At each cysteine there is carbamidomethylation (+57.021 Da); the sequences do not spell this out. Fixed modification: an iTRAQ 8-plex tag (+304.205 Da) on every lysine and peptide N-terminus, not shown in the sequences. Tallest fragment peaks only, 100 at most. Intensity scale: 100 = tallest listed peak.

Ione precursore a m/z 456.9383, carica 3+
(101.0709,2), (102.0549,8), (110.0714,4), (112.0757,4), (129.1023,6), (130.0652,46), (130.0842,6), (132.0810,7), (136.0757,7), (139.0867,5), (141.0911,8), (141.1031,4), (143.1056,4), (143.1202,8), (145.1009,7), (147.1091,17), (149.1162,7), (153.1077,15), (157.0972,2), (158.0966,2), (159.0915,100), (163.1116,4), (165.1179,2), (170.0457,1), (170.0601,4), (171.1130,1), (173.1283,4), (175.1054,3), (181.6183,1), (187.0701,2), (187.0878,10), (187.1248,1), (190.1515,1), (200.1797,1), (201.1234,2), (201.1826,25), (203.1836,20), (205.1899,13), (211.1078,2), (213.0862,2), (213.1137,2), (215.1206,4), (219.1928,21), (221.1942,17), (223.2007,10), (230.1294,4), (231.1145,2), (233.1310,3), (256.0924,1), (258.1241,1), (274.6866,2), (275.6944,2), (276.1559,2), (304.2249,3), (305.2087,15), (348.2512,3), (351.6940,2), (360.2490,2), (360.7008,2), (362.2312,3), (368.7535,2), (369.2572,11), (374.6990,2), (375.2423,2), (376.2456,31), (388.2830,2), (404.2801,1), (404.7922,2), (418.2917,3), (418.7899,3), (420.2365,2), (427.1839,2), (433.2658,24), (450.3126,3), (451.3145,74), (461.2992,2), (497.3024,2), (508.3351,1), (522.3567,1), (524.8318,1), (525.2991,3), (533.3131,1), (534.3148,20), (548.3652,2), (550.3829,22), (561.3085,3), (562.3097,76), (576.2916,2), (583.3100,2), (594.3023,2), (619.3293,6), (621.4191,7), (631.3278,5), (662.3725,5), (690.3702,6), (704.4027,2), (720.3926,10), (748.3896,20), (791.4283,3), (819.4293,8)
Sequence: AGEWAVK (highly likely, 95%)
Backbone bonds with an ion: 6 of 6; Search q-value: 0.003; Precursor neutral mass: 1367.793 Da
Fragment matches: [(159.0915, "imm. W"), (562.3097, "b3"), (451.3145, "y1"), (376.2456, "b1"), (433.2658, "b2"), (550.3829, "y2"), (748.3896, "b4"), (534.3148, "a3"), (305.2087, "tag ion"), (720.3926, "a4"), (102.0549, "imm. E"), (819.4293, "b5"), (621.4191, "y3"), (230.1294, "int. WA-CO"), (791.4283, "a5"), (348.2512, "a1"), (275.6944, "y2^2"), (187.0701, "int. GE"), (258.1241, "int. WA"), (171.1130, "int. AV")]

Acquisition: The sample analysed here came from Capra hircus. Sample conditions: strain: Anhui white goat; material: ovary; itraq mix: prepubertal and pubertal ovaries. Digestion of the proteins employed trypsin. Spectra were acquired on Q Exactive HF.